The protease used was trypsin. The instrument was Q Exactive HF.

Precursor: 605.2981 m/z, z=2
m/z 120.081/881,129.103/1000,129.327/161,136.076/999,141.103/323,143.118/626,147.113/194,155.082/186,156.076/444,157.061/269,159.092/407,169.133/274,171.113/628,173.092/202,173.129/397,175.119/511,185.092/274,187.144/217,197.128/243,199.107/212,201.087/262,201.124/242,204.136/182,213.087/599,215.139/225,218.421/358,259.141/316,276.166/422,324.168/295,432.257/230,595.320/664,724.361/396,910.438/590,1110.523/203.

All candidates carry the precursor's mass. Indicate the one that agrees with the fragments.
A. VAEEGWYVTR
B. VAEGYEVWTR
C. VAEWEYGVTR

Choose C, VAEWEYGVTR. Matching the b and y ions to the spectrum gives 5 for A, 5 for B and 8 for C.

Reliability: 0.99
Peak identities:
136.076 imm(Y)
143.118 a2+
159.092 imm(W)
171.113 b2+
173.092 int. AE-CO
173.129 int. VT-CO
175.119 y1+
201.087 int. AE
201.124 int. VT
259.141 y2-NH3+
276.166 y2+
432.257 y4+
595.320 y5+
724.361 y6+
910.438 y7+
1110.523 y9+